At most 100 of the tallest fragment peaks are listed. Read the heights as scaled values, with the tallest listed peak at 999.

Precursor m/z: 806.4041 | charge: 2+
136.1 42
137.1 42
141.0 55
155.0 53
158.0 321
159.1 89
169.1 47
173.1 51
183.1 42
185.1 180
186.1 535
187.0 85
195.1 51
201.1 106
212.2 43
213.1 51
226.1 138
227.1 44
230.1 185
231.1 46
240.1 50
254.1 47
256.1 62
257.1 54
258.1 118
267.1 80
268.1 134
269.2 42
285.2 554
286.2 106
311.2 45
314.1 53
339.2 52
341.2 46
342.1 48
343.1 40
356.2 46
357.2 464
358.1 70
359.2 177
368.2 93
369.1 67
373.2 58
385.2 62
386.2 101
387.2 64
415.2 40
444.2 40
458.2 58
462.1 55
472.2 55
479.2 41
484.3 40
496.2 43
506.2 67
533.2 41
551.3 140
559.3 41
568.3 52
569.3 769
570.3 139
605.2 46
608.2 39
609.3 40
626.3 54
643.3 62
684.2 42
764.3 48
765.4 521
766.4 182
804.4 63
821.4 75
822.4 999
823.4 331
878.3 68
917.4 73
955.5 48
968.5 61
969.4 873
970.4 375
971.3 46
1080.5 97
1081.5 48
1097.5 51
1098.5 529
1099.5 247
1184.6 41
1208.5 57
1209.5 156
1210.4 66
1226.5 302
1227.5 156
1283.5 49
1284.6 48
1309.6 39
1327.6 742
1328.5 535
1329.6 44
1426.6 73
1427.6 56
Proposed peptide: NAVTQEFGPVPDTAR(+10)
P(correct): 0.99
Molecular formula: C63[13C]6H108N16[15N]4O24 | Monoisotopic mass: 1610.7928 Da | Precursor error: +0.5 ppm | Matched intensity: 73% | Bonds covered: 12 of 14 | Source protein: Aconitate hydratase, mitochondrial (ACO2, Q99798) | Location: 634-648
Fragment assignments: 822.4 [y(8)], 969.4 [y(9)], 569.3 [y(5)], 1327.6 [y(12)], 285.2 [b(3)], 1328.5 [y(12) 13C], 186.1 [b(2)], 1098.5 [y(10)], 765.4 [y(7)], 357.2 [y(3)], 970.4 [y(9) 13C], 823.4 [y(8) 13C], 158.0 [a(2)], 1226.5 [y(11)], 1099.5 [y(10) 13C], 766.4 [y(7) 13C], 185.1 [y(1)], 1227.5 [y(11) 13C], 1209.5 [y(11)-17], 551.3 [y(5)-18], 570.3 [y(5) 13C], 268.1 [b(3)-17], 386.2 [b(4)], 1080.5 [y(10)-18], 368.2 [b(4)-18], 267.1 [b(3)-18], 1426.6 [y(13)], 1210.4 [y(11)-17 13C], 804.4 [y(8)-18], 256.1 [y(2)], 643.3 [b(6)], 1208.5 [y(11)-18], 472.2 [y(4)], 626.3 [b(6)-17], 339.2 [y(3)-18], 169.1 [b(2)-17], 496.2 [b(5)-18], 1309.6 [y(12)-18]

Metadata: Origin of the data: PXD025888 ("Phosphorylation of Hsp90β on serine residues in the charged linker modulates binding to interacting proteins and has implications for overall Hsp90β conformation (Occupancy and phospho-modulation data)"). The sample analysed here came from Homo sapiens. Acquired on Orbitrap Fusion. Fragments were measured at unit resolution, so match them within 0.5 m/z.